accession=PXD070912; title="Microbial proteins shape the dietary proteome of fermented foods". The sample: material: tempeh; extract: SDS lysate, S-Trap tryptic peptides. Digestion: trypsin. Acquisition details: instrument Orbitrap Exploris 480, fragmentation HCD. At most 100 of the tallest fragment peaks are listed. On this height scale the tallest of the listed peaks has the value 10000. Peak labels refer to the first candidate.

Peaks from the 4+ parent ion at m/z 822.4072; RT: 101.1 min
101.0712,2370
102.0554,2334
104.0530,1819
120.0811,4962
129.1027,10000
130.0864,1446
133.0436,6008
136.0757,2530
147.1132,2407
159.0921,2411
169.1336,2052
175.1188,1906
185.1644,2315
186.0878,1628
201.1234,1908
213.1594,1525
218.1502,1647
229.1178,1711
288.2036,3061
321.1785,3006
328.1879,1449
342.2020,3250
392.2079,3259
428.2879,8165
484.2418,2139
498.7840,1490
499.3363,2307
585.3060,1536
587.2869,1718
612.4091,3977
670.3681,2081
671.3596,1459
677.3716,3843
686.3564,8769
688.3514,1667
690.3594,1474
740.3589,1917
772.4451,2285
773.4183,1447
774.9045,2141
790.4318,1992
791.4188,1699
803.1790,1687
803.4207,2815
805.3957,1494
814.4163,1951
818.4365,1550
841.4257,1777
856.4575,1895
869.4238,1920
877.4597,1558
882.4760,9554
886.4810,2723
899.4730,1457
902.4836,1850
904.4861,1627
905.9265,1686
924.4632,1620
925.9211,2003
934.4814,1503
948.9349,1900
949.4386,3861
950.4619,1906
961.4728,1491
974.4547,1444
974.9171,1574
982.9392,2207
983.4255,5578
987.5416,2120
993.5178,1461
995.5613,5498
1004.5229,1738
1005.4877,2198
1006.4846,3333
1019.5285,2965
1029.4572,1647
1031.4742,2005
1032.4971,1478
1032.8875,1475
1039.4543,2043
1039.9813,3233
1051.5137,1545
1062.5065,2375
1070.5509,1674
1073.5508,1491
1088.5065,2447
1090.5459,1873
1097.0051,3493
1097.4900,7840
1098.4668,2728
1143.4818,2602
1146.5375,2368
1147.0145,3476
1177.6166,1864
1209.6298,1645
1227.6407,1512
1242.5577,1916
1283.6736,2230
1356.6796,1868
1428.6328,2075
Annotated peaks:
ion	m/z
y1	147.1132
y3	321.1785
y4	484.2418
y6	740.3589
y9	1143.4818
y10	1242.5577
y11	1428.6328
y15^2+	925.9211
y16^2+	982.9392
y17^2+	1039.4543
y18^2+	1097.0051
y19^2+	1146.5375
y27^3+	1062.5065
b5	587.2869
b6	686.3564
b8	882.4760
b9	995.5613
y1-H2O	129.1027
y1-NH3	130.0864
LVD internal	328.1879
PLM[Oxidation]QV internal	585.3060
imm. Q	101.0712
imm. E	102.0554
imm. M	104.0530
imm. C(cam)	133.0436
imm. Y	136.0757
imm. W	159.0921
Peptide call: TPLM[Oxidation]QVPVLVDLNGN[Deamidated]HLWVNC[Carbamidomethyl]EQQYSSK - 40%; else TP[Oxidation]LMQVPVLVDLNGN[Deamidated]HLWVNC[Carbamidomethyl]EQQYSSK - 30%; else TPLM[Oxidation]QVPVLVDLN[Deamidated]GNHLWVNC[Carbamidomethyl]EQQYSSK - 25%
Measured neutral mass: 3285.600 Da